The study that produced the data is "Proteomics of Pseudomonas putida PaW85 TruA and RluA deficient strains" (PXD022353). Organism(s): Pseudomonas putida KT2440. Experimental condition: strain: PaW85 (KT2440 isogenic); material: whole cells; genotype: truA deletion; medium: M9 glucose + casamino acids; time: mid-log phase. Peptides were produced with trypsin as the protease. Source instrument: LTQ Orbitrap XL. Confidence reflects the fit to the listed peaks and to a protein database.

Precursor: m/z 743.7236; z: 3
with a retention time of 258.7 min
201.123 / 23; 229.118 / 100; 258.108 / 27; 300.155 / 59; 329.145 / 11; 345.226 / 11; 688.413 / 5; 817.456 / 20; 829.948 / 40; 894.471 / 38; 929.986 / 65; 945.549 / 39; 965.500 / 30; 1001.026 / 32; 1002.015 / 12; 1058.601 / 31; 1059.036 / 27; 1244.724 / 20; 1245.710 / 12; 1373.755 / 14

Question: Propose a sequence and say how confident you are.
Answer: IDAAAEGDIEWLKELMVGLR
Certainty: 99%
Next best: nothing close

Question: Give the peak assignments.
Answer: 345.226 (y3), 688.413 (y6), 817.456 (y7), 945.549 (y8), 1244.724 (y10), 1373.755 (y11), 829.948 (y14(2+)), 894.471 (y15(2+)), 929.986 (y16(2+)), 965.500 (y17(2+)), 1001.026 (y18(2+)), 229.118 (b2), 300.155 (b3), 201.123 (a2), 258.108 (int. DAA), 329.145 (int. DAAA)

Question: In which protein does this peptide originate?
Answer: Valine--tRNA ligase (valS, Q88P76), residues 786 to 805.

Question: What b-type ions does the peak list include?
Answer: b2 and b3.